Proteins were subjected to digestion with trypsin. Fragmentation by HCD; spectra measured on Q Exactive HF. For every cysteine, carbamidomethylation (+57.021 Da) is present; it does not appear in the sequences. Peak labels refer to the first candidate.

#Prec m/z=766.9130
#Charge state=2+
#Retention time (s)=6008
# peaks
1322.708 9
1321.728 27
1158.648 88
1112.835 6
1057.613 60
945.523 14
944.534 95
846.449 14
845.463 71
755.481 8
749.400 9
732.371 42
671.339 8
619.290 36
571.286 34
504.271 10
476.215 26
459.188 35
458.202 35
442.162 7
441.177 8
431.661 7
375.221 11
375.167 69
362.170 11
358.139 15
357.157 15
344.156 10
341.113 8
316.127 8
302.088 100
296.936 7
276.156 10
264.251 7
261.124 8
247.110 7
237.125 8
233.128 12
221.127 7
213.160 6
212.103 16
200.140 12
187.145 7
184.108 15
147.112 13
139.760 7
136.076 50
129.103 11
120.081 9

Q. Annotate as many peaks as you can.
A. 129.103 is y1-H2O | 136.076 is immonium Y | 147.112 is y1 | 184.108 is a2 | 212.103 is b2 | 213.160 is int IV | 233.128 is int PY-CO | 261.124 is int PY | 276.156 is y2 | 357.157 is b3-H2O | 358.139 is b3-NH3 | 362.170 is int PYT | 375.167 is b3 | 375.221 is y3 | 458.202 is b4-H2O | 459.188 is b4-NH3 | 476.215 is b4 | 504.271 is y4 | 571.286 is b5-H2O | 619.290 is y5 | 671.339 is b6-NH3 | 732.371 is y6 | 845.463 is y7 | 944.534 is y8 | 1057.613 is y9 | 1158.648 is y10 | 1321.728 is y11

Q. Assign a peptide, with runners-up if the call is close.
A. NPYTIVLLDEVEK
Est. probability: 99%
Other contenders: none